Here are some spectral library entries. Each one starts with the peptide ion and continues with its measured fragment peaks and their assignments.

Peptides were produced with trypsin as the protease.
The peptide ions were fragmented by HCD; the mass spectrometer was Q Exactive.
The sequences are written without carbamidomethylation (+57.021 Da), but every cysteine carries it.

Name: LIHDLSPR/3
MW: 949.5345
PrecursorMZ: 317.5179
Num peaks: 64
110.07 61 imm H
112.09 6 imm R-17
115.09 5
116.07 7
120.08 56
129.10 44
130.09 28
136.07 23
141.10 5
143.12 4
147.11 45
156.14 18
157.13 98
158.09 12 y1-17
165.02 11
165.05 5
166.06 22
173.13 4
175.09 6
175.12 82 y1
183.03 6
183.15 39
185.13 18
186.12 7
187.14 7
199.18 6 a2
201.12 9
204.13 11
211.14 26
223.15 7
226.12 5
229.16 6
234.12 12
235.11 13
240.13 7 b4^2+
244.16 5
249.12 10
249.16 25
251.15 21
253.09 30
255.14 16 y2-17
259.01 6
260.20 21
272.17 39 y2
277.02 5
277.12 6
277.15 17
287.13 5
304.16 13
359.20 13 y3
362.69 52 y6^2+
366.17 14 internal-IHD
374.20 12
389.25 6
416.19 7
419.23 6 y7^2+
423.26 14
434.20 5
451.23 100
472.28 27 y4
479.26 9 b4
536.34 15
564.31 13
587.31 41 y5
Estimated confidence: secure